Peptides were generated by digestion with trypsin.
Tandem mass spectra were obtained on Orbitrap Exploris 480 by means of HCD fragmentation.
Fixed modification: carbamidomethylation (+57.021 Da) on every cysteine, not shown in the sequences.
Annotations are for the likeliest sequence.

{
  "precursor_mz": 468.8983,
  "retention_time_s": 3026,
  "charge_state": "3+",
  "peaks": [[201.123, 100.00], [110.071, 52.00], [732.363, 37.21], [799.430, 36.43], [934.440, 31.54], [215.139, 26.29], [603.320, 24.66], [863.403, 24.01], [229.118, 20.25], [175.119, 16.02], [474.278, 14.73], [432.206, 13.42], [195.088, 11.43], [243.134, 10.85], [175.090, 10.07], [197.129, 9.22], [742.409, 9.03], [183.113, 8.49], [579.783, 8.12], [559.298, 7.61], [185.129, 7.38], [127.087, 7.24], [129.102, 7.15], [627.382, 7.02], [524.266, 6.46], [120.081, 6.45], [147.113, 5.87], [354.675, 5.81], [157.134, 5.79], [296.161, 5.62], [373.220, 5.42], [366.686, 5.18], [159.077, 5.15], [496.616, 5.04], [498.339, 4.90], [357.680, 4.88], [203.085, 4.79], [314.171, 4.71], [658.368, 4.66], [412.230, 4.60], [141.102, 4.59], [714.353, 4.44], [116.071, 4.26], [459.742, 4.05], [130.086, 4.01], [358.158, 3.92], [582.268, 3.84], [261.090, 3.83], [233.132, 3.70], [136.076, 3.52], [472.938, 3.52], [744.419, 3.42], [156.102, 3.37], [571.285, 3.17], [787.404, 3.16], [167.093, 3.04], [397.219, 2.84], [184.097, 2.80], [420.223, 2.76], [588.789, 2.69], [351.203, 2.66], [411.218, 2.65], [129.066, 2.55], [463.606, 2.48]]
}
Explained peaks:
| m/z | ion |
|---|---|
| 175.119 | y1 +R |
| 474.278 | y4 +GNK |
| 603.320 | y5 +E |
| 732.363 | y6 +E |
| 366.686 | y6²⁺ |
| 863.403 | y7 +M |
| 432.206 | y7²⁺ |
| 934.440 | y8 +A |
| 524.266 | y9²⁺ +I |
| 588.789 | y10²⁺ +E |
| 229.118 | b2 +DL |
| 358.158 | b3 +E |
| 714.353 | y6-H2O |
| 357.680 | y6-H2O²⁺ |
| 579.783 | y10-H2O²⁺ |
| 201.123 | a2 |
| 157.134 | internal-IA-CO |
| 175.090 | internal-AM-CO |
| 185.129 | internal-IA |
| 203.085 | internal-AM |
| 215.139 | internal-LE-CO |
| 243.134 | internal-LE |
| 261.090 | internal-ME |
| 296.161 | internal-EIA-H2O |
| 314.171 | internal-EIA |
Leading candidate: DLEIAMEEGNKR
Confidence: near certain
Formula: C57H97N17O22S | Bonds covered: 8 of 11 | Measured neutral mass: 1403.673 Da | Stretches of unproven order: D1-L2, G9-K11
Further peaks fit a co-eluting peptide: M[+15.9949]LSGGGVEVFGHAK [z=3] - y1 147.113, y4 412.230, y5 559.298, y6 658.368, y7 787.404